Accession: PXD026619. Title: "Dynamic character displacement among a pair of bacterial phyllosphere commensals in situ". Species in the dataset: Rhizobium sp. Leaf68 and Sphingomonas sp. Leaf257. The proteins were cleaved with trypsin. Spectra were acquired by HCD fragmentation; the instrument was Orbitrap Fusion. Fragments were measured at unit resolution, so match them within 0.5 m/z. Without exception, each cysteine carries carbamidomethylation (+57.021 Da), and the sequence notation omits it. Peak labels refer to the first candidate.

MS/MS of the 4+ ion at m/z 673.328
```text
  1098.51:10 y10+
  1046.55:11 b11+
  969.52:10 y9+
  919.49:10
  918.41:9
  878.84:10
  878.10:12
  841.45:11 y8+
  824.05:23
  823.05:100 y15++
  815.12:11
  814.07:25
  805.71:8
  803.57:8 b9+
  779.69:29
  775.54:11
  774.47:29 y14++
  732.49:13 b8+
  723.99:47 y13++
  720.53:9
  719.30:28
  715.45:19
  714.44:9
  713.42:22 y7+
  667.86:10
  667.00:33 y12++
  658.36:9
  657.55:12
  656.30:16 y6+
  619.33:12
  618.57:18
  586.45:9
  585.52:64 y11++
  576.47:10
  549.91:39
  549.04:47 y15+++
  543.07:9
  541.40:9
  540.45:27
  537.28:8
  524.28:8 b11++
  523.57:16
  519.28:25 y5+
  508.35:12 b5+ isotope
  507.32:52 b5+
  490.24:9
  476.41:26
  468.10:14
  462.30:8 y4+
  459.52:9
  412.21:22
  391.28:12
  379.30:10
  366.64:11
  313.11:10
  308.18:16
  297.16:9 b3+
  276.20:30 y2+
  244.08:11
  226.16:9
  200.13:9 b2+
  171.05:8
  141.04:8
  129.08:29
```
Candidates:
1. KAPPLPAGADQPTNYAEQQGHGGETR [almost certain, 99%]
Mods: none; Calculated mass: 2689.2845 Da; Intensity explained: 49%; Bonds covered: 18 of 25